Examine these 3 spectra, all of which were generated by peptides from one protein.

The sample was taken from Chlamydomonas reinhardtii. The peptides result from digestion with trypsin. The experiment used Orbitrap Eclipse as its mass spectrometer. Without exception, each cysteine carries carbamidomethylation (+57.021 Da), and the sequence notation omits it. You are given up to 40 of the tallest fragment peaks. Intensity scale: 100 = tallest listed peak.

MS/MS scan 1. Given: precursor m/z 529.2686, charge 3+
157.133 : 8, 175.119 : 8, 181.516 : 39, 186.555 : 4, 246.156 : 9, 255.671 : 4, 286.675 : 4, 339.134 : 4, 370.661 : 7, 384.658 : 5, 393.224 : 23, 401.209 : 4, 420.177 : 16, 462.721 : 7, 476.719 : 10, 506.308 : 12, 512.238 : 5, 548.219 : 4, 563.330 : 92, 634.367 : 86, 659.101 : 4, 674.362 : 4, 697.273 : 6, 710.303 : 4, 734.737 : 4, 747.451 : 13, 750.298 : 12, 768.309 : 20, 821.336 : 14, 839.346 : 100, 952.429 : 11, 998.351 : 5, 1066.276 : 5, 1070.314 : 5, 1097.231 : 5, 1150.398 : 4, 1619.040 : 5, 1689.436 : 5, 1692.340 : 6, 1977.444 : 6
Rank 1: EGGAHGGMAAIAGLFAR (almost certain)
Matched peaks:
ion	m/z
y1	175.119
y2	246.156
b9++	384.658
y3	393.224
b10++	420.177
b11++	476.719
y4	506.308
b12++	512.238
b7-H2O	548.219
y5	563.330
y6	634.367
b8	697.273
y7	747.451
b9-H2O	750.298
b9	768.309
b10-H2O	821.336
b10	839.346
b11	952.429

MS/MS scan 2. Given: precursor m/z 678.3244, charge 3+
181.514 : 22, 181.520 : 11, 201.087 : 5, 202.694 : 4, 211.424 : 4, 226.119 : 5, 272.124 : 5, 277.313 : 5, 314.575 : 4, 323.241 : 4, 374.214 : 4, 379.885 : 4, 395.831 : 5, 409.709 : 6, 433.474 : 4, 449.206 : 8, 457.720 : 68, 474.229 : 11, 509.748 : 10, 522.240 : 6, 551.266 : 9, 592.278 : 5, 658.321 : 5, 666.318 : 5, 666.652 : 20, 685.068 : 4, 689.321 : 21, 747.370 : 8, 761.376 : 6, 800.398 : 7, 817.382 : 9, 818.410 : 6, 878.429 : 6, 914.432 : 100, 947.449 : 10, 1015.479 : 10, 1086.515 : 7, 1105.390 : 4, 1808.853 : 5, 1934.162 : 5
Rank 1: QMLTTTAAEATPQGEEAQR (almost certain)
Matched peaks:
ion	m/z
int(AE)	201.087
int(PQ)	226.119
int(AAE)	272.124
y3	374.214
y8-NH3++	449.206
y8++	457.720
b6-H2O	658.321
y6	689.321
b7	747.370
b8-H2O	800.398
y7	817.382
b8	818.410
y17-H2O++	878.429
y8	914.432
b9	947.449
y9	1015.479
y10	1086.515

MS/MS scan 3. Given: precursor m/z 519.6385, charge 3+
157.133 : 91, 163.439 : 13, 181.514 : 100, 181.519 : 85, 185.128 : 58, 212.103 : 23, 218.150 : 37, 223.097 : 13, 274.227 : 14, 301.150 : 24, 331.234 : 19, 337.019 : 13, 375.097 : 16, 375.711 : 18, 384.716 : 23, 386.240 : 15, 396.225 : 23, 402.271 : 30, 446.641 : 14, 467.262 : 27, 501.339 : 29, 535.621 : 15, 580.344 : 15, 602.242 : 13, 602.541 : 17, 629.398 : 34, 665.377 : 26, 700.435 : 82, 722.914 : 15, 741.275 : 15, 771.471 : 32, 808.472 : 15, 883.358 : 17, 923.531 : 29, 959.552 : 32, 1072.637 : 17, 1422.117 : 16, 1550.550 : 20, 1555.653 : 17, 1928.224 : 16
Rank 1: ALGTAALSTAAQVAIAK (almost certain)
Matched peaks:
ion	m/z
a2	157.133
b2	185.128
y2	218.150
int(GTAA)	301.150
y3	331.234
y8++	386.240
b5-H2O	396.225
y4	402.271
b6-H2O	467.262
y5	501.339
b7-H2O	580.344
y6	629.398
y7	700.435
y8	771.471
y10	959.552
y11	1072.637

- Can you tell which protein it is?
  1,3-beta-glucan synthase (CHLRE_03g198200v5, A0A2K3DYT3).